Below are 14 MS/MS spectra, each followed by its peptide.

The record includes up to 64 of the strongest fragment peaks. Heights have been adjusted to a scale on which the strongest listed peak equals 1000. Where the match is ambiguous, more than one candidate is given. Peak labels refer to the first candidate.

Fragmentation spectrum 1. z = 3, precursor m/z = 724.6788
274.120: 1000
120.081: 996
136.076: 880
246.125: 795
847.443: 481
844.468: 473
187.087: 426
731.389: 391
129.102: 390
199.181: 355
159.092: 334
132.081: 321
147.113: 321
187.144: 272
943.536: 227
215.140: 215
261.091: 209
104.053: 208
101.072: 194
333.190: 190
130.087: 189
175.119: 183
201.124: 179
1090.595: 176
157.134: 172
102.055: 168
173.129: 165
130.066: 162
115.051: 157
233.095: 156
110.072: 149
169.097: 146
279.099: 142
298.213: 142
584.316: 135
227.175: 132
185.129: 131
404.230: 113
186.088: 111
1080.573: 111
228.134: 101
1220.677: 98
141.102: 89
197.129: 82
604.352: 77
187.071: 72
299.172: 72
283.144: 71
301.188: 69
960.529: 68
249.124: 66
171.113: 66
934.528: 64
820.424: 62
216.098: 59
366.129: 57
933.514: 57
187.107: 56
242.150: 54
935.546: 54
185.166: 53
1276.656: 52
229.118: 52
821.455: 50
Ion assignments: 102.055 (immonium E), 104.053 (immonium M), 110.072 (immonium H), 120.081 (immonium F), 129.102 (y1-H2O), 130.087 (y1-NH3), 147.113 (y1), 159.092 (immonium W), 169.097 (internal-SV-H2O), 187.071 (internal-GE), 187.107 (internal-SV), 216.098 (internal-TN), 233.095 (internal-ME-CO), 246.125 (a2), 249.124 (internal-FT), 261.091 (internal-ME), 274.120 (b2), 584.316 (y5), 731.389 (y6), 844.468 (y7), 943.536 (y8)
Ranking:
1) SWMEFTNGEFVIFNHSVK 90%
Chemical formula: C101H142N24O28S

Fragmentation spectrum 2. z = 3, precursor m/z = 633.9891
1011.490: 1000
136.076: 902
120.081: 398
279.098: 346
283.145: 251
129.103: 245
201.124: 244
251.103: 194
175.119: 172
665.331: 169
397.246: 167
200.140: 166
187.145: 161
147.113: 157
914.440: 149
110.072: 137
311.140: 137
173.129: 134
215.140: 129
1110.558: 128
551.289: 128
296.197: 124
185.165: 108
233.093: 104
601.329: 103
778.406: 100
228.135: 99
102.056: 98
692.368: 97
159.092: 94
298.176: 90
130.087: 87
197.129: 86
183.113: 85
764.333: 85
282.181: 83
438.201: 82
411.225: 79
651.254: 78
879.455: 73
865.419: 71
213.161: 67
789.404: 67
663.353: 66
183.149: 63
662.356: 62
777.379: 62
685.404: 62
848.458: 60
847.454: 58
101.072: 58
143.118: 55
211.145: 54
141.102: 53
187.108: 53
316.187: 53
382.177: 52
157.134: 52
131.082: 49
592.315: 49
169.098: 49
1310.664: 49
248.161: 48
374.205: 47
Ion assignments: 102.056 (immonium E), 120.081 (immonium F), 129.103 (y1-H2O), 130.087 (y1-NH3), 136.076 (immonium Y), 147.113 (y1), 282.181 (internal-APL), 283.145 (a2), 311.140 (b2), 374.205 (y4-CH4SO), 382.177 (b3), 411.225 (internal-PLAE), 438.201 (y4), 551.289 (y5), 592.315 (b5), 601.329 (y6-CH4SO), 663.353 (b6), 665.331 (y6), 778.406 (y7), 879.455 (y8)
Ranking:
1) FYAPLAEASATINISGM[+15.9949]K 99%
Chemical formula: C85H134N20O27S

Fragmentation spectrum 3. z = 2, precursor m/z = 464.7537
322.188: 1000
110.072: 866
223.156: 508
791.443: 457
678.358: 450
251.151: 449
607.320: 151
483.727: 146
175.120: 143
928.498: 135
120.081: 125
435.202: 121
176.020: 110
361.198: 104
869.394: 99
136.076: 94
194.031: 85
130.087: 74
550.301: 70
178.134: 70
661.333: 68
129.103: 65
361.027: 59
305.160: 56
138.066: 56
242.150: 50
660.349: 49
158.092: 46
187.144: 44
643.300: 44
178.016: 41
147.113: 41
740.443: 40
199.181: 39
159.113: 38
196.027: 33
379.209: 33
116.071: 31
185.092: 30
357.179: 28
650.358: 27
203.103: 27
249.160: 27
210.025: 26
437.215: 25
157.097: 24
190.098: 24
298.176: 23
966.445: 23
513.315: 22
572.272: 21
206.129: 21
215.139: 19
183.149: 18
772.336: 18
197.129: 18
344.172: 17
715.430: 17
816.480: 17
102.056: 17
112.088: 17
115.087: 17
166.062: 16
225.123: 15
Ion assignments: 110.072 (immonium H), 112.088 (immonium R-NH3), 120.081 (immonium F), 158.092 (y1-NH3), 175.120 (y1), 223.156 (a2), 242.150 (internal-LQ), 251.151 (b2), 305.160 (y2-NH3), 322.188 (y2), 357.179 (internal-QLD), 361.198 (b3-H2O), 379.209 (b3), 437.215 (y3), 550.301 (y4), 607.320 (b5), 660.349 (y5-H2O), 661.333 (y5-NH3), 678.358 (y5), 791.443 (y6), 928.498 (precursor)
Ranking:
1) HLQLDFR 99%
Chemical formula: C42H65N13O11

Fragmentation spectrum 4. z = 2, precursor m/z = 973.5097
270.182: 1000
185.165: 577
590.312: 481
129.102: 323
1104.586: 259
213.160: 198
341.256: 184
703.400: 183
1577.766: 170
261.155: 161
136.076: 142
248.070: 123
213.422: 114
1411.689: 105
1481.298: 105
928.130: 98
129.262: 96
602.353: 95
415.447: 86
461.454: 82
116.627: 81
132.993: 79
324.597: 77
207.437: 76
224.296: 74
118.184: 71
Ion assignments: 129.102 (y1-H2O), 185.165 (a2), 213.160 (b2), 261.155 (y2), 270.182 (b3), 590.312 (y5), 703.400 (y6), 1104.586 (y10), 1577.766 (y14)
Ranking:
1) VLGVSEQESSQVISLENK 90%
Chemical formula: C82H140N22O32

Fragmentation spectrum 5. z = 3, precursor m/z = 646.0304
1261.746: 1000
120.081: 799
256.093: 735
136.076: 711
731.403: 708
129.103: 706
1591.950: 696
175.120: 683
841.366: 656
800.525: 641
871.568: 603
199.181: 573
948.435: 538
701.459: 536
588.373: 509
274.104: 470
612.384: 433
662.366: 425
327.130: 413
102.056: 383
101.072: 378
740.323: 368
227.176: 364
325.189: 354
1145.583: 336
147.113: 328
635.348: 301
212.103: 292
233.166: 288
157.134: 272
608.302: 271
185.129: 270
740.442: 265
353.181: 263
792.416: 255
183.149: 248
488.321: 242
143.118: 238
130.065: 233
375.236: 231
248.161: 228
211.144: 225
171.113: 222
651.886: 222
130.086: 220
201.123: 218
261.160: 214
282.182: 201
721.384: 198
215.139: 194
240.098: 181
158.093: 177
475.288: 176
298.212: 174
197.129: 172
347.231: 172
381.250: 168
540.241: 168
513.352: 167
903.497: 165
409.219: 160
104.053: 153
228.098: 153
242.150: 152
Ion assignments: 101.072 (immonium Q), 129.103 (y1-H2O), 130.086 (y1-NH3), 147.113 (y1), 248.161 (y2), 256.093 (b3-H2O), 274.104 (b3), 325.189 (internal-PNI), 327.130 (b4-H2O), 347.231 (y3), 475.288 (y4), 588.373 (y5), 608.302 (internal-PPTTPN), 701.459 (y6), 800.525 (y7), 871.568 (y8), 1591.950 (y15)
Ranking:
1) DGTAPPTTPNIAVLLQVTK 99%
Chemical formula: C86H146N22O28

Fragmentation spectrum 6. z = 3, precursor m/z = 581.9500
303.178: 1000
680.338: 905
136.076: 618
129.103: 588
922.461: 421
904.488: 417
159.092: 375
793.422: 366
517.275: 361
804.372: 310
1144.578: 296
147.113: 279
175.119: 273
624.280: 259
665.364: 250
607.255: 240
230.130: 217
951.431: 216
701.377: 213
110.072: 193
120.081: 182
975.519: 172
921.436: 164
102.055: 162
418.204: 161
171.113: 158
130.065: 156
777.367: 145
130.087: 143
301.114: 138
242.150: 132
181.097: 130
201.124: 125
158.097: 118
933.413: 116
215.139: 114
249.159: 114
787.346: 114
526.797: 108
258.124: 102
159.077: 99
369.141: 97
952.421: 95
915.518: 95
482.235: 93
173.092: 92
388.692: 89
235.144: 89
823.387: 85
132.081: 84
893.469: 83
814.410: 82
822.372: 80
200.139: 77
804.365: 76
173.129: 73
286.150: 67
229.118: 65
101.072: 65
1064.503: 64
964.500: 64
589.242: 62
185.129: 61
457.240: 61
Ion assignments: 101.072 (immonium Q), 102.055 (immonium E), 120.081 (immonium F), 136.076 (immonium Y), 175.119 (y1), 286.150 (y2-NH3), 303.178 (y2), 418.204 (y3), 517.275 (y4), 607.255 (b5-NH3), 624.280 (b5), 680.338 (y5), 793.422 (y6), 804.372 (b7-H2O), 822.372 (b7), 922.461 (y7), 933.413 (b8-H2O), 951.431 (b8), 1064.503 (b9)
Ranking:
1) KFM[+15.9949]SNPTEIYVDQR 99%
Chemical formula: C76H118N20O25S

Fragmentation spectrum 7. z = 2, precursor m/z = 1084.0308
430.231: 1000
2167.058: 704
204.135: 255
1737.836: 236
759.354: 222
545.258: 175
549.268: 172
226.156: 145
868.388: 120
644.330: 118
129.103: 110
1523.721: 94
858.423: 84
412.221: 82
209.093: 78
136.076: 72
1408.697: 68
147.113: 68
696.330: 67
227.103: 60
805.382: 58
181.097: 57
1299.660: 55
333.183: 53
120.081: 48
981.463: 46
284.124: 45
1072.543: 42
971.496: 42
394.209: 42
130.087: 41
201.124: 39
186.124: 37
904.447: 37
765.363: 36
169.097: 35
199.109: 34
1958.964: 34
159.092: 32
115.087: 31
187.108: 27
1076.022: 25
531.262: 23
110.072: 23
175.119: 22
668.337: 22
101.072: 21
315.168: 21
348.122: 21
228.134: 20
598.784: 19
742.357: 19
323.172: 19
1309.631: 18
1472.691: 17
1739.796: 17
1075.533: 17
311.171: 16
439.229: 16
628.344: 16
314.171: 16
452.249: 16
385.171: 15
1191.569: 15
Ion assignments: 101.072 (immonium Q), 120.081 (immonium F), 129.103 (y1-H2O), 130.087 (y1-NH3), 147.113 (y1), 181.097 (a2), 186.124 (y2-H2O), 187.108 (y2-NH3), 199.109 (internal-PE-CO), 204.135 (y2), 209.093 (b2), 226.156 (internal-PK), 227.103 (internal-PE), 228.134 (internal-LN), 284.124 (internal-PEG), 314.171 (internal-VDV), 315.168 (y3-H2O), 333.183 (y3), 412.221 (y4-H2O), 430.231 (y4), 531.262 (b5-H2O), 545.258 (y5), 549.268 (b5), 598.784 (b11++), 644.330 (y6), 668.337 (a6), 696.330 (b6), 759.354 (y7), 858.423 (y8), 868.388 (b8), 971.496 (y9), 981.463 (b9), 1072.543 (y10), 1075.533 (precursor-NH3++), 1299.660 (y12), 1309.631 (b12), 1408.697 (b13), 1523.721 (b14), 1737.836 (b16), 1958.964 (y18), 2167.058 (precursor)
Ranking:
1) [-17.0265]-QPPKDFGDLNTLVDVDPEGK 99%
Chemical formula: C96H147N23O34

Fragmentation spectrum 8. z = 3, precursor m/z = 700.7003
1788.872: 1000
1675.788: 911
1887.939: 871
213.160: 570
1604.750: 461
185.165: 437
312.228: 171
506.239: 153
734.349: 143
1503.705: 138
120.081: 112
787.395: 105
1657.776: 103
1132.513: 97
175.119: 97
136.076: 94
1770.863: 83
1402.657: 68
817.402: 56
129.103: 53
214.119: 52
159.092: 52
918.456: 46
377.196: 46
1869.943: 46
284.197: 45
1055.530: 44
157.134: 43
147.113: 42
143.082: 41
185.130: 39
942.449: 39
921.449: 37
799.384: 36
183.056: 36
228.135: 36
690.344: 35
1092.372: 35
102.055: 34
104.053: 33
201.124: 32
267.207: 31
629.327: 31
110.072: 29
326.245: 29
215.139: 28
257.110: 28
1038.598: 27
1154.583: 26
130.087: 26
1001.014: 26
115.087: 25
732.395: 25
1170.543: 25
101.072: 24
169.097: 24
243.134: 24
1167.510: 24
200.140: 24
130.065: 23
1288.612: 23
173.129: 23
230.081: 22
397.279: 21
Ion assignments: 102.055 (immonium E), 104.053 (immonium M), 157.134 (internal-LA-CO), 159.092 (immonium W), 175.119 (y1), 185.130 (internal-LA), 185.165 (a2), 213.160 (b2), 284.197 (internal-VLA), 312.228 (b3), 326.245 (internal-LVL), 377.196 (y3), 397.279 (internal-LVLA), 506.239 (y4), 734.349 (y6), 1001.014 (y17++), 1132.513 (y9), 1288.612 (y10), 1402.657 (y11), 1503.705 (y12), 1604.750 (y13), 1657.776 (y14-H2O), 1675.788 (y14), 1770.863 (y15-H2O), 1788.872 (y15), 1869.943 (y16-H2O), 1887.939 (y16)
Ranking:
1) VLVLATTNRPWDLDEAMR 99%
Chemical formula: C92H150N26O28S

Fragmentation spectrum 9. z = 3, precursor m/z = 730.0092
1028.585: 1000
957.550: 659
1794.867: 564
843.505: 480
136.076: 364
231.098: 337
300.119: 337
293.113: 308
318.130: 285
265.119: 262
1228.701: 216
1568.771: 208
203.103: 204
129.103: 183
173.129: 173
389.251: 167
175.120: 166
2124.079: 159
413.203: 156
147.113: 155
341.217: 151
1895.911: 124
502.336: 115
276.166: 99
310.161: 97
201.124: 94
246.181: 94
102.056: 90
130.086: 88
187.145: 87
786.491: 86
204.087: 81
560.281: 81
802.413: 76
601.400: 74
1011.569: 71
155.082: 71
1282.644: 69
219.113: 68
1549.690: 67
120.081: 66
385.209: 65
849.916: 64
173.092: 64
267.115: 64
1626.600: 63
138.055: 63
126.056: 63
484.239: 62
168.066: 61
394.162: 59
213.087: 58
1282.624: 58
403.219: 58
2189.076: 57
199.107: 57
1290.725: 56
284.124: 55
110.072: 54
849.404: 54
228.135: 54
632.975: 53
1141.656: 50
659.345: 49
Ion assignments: 102.056 (immonium E), 120.081 (immonium F), 129.103 (y1-H2O), 130.086 (y1-NH3), 136.076 (immonium Y), 147.113 (y1), 246.181 (y2), 265.119 (a2), 284.124 (internal-PEG), 293.113 (b2), 394.162 (b3), 849.404 (y15++), 1282.644 (y11), 1549.690 (b14), 1568.771 (y14), 1794.867 (y16), 1895.911 (y17)
Ranking:
1) YETPEGQTPGAFRDYTEVK 90%
Chemical formula: C97H142N24O34

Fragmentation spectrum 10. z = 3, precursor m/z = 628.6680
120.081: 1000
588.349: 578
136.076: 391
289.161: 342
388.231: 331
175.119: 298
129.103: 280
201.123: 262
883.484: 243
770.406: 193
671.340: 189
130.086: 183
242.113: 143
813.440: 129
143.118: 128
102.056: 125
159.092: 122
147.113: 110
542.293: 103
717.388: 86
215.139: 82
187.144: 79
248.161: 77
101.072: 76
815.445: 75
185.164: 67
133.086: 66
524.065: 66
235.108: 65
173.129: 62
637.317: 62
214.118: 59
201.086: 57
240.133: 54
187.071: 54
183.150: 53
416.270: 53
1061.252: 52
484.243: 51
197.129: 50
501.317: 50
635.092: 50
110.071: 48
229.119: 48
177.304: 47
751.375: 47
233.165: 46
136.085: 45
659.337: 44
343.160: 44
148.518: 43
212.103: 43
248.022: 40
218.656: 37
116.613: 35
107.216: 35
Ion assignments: 101.072 (immonium Q), 102.056 (a1), 120.081 (immonium F), 129.103 (y1-H2O), 130.086 (y1-NH3), 147.113 (y1), 187.071 (b2), 248.161 (y2), 542.293 (b5), 671.340 (y5), 770.406 (y6), 883.484 (y7)
Ranking:
1) EGVKQPNTFLVEFFTK 90%
Chemical formula: C89H134N20O25

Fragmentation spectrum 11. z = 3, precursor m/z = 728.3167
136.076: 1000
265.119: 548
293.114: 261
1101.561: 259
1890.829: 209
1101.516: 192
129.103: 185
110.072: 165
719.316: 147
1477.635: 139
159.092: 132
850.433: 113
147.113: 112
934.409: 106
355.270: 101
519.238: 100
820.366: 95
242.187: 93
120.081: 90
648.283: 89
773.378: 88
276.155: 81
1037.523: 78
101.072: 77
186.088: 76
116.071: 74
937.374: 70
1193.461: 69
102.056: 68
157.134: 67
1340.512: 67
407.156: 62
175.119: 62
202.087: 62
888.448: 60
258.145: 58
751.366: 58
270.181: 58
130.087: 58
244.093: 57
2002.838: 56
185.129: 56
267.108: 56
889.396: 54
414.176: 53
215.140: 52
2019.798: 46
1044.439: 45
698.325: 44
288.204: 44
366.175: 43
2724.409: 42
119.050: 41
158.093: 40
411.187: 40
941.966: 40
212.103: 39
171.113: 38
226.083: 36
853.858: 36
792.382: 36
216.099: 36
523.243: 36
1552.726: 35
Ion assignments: 101.072 (immonium Q), 102.056 (immonium E), 110.072 (immonium H), 120.081 (immonium F), 129.103 (y1-H2O), 130.087 (y1-NH3), 136.076 (immonium Y), 147.113 (y1), 158.093 (internal-NA-CO), 171.113 (internal-AV), 186.088 (internal-NA), 216.099 (internal-NT), 226.083 (internal-EN-H2O), 244.093 (internal-EN), 258.145 (y2-H2O), 265.119 (a2), 267.108 (internal-EH), 276.155 (y2), 293.114 (b2), 366.175 (internal-VEH), 407.156 (b3), 414.176 (internal-EHF), 519.238 (y4), 648.283 (y5), 719.316 (y6), 820.366 (y7), 934.409 (y8), 1477.635 (y12), 1890.829 (y16), 2002.838 (y17-NH3), 2019.798 (b17-NH3)
Ranking:
1) YENAVEHFMQNTAENEEK 99%
Chemical formula: C92H135N25O35S

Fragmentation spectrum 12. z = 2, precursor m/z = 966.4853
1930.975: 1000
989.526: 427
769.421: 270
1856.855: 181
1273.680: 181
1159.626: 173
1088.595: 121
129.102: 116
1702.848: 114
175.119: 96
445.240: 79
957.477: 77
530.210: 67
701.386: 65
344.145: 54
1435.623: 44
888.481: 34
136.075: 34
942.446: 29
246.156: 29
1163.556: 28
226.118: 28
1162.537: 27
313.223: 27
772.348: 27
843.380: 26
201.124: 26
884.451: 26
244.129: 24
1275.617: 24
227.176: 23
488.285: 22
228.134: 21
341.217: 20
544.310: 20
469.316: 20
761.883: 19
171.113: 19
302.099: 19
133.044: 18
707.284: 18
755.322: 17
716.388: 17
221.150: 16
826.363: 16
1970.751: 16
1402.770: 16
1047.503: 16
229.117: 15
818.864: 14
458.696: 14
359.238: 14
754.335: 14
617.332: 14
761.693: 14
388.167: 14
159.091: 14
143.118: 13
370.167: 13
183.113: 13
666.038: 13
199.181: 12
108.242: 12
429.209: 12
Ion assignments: 129.102 (a2), 133.044 (immonium C(cam)), 136.075 (immonium Y), 445.240 (y5), 544.310 (y6), 769.421 (y8), 884.451 (y9), 957.477 (precursor-H2O++), 1047.503 (y10), 1162.537 (y11), 1163.556 (b11), 1275.617 (y12)
Ranking:
1) GVLGGLC[+57.0215]LDYDPQVGGPSK 90%
Chemical formula: C84H134N22O28S
Probable second peptide in the scan: LDDADKNAVTTAVEEALR, charge 2, m/z 965.99; its peaks: 175.119 (y1), 229.117 (b2), 344.145 (b3), 359.238 (y3), 488.285 (y4), 530.210 (b5), 772.348 (b7), 843.380 (b8), 888.481 (y8), 989.526 (y9), 1088.595 (y10), 1159.626 (y11), 1273.680 (y12)

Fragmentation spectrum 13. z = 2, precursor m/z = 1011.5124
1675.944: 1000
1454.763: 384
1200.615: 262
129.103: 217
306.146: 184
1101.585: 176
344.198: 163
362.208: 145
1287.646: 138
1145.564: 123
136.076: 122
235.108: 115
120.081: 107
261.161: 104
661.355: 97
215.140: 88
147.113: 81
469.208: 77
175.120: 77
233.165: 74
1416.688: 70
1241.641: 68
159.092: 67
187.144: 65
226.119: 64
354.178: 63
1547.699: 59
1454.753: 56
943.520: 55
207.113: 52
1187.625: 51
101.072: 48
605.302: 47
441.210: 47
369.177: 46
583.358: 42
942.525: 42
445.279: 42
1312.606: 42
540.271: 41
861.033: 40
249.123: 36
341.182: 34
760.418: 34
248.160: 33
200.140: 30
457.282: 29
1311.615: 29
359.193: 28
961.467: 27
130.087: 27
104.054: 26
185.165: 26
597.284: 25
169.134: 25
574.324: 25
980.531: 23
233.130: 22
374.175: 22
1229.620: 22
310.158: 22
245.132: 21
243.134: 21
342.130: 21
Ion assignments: 104.054 (immonium M), 120.081 (immonium F), 129.103 (y1-H2O), 130.087 (y1-NH3), 147.113 (y1), 233.165 (a2), 261.161 (b2), 342.130 (internal-PED), 344.198 (b3-H2O), 362.208 (b3), 374.175 (internal-LME), 445.279 (y4), 457.282 (b4-H2O), 540.271 (internal-PEDVV), 574.324 (y5), 661.355 (y6), 760.418 (y7), 1200.615 (y11), 1287.646 (y12), 1416.688 (y13)
Ranking:
1) LFTLMESPEDVVSENALK 99%
Chemical formula: C89H144N20O31S

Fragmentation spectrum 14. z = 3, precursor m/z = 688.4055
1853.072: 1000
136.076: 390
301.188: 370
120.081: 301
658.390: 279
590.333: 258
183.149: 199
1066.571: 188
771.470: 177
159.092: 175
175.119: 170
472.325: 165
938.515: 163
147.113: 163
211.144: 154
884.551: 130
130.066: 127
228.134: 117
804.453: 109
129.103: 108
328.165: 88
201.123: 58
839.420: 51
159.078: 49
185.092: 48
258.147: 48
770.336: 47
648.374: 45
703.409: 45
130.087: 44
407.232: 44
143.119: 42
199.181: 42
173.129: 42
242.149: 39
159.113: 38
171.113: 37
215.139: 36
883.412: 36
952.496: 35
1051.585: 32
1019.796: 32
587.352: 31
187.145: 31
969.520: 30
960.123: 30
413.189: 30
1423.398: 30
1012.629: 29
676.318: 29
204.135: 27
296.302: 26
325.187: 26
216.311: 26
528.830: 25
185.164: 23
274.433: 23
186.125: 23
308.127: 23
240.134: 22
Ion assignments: 136.076 (immonium Y), 175.119 (y1), 183.149 (a2), 211.144 (b2), 228.134 (internal-VQ), 242.149 (internal-QL), 472.325 (y4), 587.352 (y5), 590.333 (b10++), 658.390 (y6), 703.409 (b12++), 771.470 (y7), 884.551 (y8), 1012.629 (y9), 1051.585 (b9), 1853.072 (y16)
Ranking:
1) IPPYRDPLVQLLADALIR 90%
Chemical formula: C96H159N25O25

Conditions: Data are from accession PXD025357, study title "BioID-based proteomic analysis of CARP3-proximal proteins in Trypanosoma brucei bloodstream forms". Origin (species): Trypanosoma brucei. BioID streptavidin enrichment; short SDS-PAGE single band, reduction, alkylation, in-gel trypsin digest; nanoLC C18 108 min gradient on Q Exactive, positive mode, top-12 data-dependent HCD. For digestion, trypsin was used. Acquisition instrument: Q Exactive. Multiply charged fragments may be listed at their singly charged m/z, since the data were charge-deconvoluted.